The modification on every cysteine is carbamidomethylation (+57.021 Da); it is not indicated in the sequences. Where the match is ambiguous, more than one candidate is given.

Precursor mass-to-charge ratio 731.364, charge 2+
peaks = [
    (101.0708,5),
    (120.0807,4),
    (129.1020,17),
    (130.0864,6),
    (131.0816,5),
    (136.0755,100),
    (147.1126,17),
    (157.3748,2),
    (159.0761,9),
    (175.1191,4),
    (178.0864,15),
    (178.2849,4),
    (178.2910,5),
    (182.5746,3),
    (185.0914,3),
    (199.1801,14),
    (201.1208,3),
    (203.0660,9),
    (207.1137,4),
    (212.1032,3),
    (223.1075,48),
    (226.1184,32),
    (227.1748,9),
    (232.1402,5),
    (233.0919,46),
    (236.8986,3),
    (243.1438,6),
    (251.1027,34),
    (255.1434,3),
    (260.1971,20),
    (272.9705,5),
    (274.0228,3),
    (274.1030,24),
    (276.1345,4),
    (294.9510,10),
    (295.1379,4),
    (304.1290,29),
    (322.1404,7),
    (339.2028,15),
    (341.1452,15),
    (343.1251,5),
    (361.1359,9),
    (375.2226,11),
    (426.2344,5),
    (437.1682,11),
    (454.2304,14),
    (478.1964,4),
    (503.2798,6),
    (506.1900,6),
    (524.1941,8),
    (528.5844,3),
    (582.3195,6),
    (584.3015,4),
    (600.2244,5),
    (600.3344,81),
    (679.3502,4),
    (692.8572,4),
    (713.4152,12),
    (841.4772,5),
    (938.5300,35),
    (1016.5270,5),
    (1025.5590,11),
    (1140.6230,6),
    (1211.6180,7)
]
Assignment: YSADSPQLPQDLK (high, 99%)
Mods: none
Monoisotopic mass: 1460.7147 Da
Backbone bonds with an ion: 11 of 12
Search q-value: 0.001
Observed mass: 1460.713 Da
Stretches of unproven order: Y1-S2
Assignments:
- Imm-Q, 101.0708
- y1-18, 129.1020
- y1-17, 130.0864
- int. SA-28, 131.0816
- Imm-Y, 136.0755
- y1, 147.1126
- int. SA, 159.0761
- int. SP, 185.0914
- int. DS, 203.0660
- a2, 223.1075
- int. PQ, 226.1184
- b2-18, 233.0919
- b2, 251.1027
- y2, 260.1971
- int. SAD, 274.1030
- b3-18, 304.1290
- b3, 322.1404
- int. PQL, 339.2028
- int. PQD, 341.1452
- int. SADS, 361.1359
- y3, 375.2226
- int. SPQL, 426.2344
- b4, 437.1682
- int. LPQD, 454.2304
- y4, 503.2798
- b5-18, 506.1900
- b5, 524.1941
- y5-18, 582.3195
- y5, 600.3344
- y6, 713.4152
- y7, 841.4772
- y8, 938.5300
- y9, 1025.5590
- y11, 1211.6180

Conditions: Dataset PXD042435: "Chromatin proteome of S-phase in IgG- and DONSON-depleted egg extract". The biological source of the sample is Xenopus laevis. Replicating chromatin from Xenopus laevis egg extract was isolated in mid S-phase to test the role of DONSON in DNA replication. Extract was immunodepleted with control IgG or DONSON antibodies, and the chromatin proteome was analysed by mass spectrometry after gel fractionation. Recorded for this sample: material: egg extract replicating chromatin; fraction: band 04. The digest was prepared with trypsin. What were the spectra measured on? Orbitrap Fusion Lumos.